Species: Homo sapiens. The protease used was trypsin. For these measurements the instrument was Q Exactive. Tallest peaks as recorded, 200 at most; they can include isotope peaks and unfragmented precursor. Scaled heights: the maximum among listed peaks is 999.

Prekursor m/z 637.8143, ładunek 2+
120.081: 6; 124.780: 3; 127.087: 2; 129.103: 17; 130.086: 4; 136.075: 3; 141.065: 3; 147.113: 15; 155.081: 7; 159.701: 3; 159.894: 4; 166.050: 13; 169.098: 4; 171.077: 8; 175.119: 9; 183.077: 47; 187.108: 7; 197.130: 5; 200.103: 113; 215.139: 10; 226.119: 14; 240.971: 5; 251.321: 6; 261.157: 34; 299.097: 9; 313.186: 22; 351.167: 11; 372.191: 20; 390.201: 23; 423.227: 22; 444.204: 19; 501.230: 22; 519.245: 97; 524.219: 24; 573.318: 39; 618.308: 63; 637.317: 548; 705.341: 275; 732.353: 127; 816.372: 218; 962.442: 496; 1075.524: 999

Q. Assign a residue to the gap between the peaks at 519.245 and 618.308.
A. The residue mass of valine (V) is 99.068, which matches the gap of 99.063.

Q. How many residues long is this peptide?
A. Number of residues: 11.

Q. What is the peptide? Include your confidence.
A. AQLEQSVEENK
P(correct): 0.99

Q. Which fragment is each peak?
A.
129.103: y1-H2O
130.086: y1-NH3
147.113: y1
169.098: internal-SV-H2O
183.077: b2-NH3
187.108: internal-SV
200.103: b2
261.157: y2
313.186: b3
372.191: y3-H2O
390.201: y3
501.230: y4-H2O
519.245: y4
618.308: y5
705.341: y6
816.372: y7-NH3
962.442: y8
1075.524: y9

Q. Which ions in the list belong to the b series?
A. b2 and b3.

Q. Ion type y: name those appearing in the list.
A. y1, y2, y3, y4, y5, y6, y8 and y9.

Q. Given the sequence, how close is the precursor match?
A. m/z (calc) = 637.8148; error = -0.8 ppm.

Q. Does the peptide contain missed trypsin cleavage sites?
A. Count: 0.